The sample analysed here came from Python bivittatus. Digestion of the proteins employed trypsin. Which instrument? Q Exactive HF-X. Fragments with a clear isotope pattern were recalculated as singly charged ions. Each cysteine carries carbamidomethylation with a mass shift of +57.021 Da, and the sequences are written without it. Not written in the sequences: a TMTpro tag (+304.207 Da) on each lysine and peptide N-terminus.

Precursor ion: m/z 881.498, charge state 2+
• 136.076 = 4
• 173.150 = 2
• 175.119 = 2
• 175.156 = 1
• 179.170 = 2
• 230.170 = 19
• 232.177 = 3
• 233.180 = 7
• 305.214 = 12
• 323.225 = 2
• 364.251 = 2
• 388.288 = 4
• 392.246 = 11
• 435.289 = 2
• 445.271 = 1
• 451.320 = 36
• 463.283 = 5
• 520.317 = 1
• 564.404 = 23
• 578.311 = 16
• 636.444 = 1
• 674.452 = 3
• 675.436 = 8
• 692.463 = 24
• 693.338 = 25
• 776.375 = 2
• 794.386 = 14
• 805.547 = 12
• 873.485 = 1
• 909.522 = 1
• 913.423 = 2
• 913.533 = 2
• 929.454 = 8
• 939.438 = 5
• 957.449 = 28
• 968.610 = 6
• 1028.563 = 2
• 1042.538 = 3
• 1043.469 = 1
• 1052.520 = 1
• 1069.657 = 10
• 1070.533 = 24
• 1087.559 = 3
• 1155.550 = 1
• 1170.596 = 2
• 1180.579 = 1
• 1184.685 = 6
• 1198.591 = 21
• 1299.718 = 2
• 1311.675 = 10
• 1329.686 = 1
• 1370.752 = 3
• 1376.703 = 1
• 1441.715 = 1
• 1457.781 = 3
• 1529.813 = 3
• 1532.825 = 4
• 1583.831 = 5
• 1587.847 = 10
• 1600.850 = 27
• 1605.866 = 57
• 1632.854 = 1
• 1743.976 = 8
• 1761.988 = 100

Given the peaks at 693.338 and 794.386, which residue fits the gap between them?
The gap amounts to 101.048; the matching residue is threonine (T) at residue mass 101.048.

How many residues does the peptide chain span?
10 residues long.

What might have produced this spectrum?
SADDTYIQLK
Posterior probability: 99%

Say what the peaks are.
1761.988 precursor, 451.320 y1, 957.449 b6, 693.338 b4, 692.463 y3, 1070.533 b7, 564.404 y2, 1198.591 b8, 578.311 b3, 794.386 b5, 805.547 y4, 305.214 whole tag, 392.246 b1, 1311.675 b9, 1069.657 y6, 675.436 y3-NH3, 929.454 a6, 1184.685 y7, 968.610 y5, 463.283 b2, 939.438 b6-H2O, 136.076 immonium Y, 1042.538 a7, 1370.752 y9, 674.452 y3-H2O, 1299.718 y8, 1170.596 a8, 776.375 b5-H2O, 364.251 a1, 435.289 a2, 1052.520 b7-H2O, 1180.579 b8-H2O, 445.271 b2-H2O

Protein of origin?
Pleckstrin homology domain-containing family A member 7 isoform X1 (PLEKHA7, A0A9F5N3U3), residues 413 to 422.